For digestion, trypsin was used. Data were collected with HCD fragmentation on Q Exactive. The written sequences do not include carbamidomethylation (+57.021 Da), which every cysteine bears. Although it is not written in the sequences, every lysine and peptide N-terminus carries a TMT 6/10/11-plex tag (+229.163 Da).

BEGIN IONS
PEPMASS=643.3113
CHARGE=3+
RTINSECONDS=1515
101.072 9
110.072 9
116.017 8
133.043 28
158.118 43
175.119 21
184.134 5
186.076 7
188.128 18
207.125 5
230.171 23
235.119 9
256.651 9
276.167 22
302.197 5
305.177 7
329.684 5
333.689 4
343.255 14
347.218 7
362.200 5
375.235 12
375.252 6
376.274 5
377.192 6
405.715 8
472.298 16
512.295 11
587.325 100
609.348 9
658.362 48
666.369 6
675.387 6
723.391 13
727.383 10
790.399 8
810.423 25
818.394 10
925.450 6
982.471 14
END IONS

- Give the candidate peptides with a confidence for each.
  LEDACQGDSGGPHVTR
Confidence in the match: 0.99

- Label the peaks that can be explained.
  175.119	y1
276.167	y2
375.235	y3
512.295	y4
256.651	y4 2+
609.348	y5
305.177	y5 2+
666.369	y6
333.689	y6 2+
723.391	y7
362.200	y7 2+
810.423	y8
405.715	y8 2+
925.450	y9
982.471	y10
343.255	b1
472.298	b2
587.325	b3
658.362	b4
818.394	b5
790.399	a5
207.125	internal PH-CO
235.119	internal PH
101.072	Imm-Q
110.072	Imm-H
133.043	Imm-C(cam)
230.171	intact tag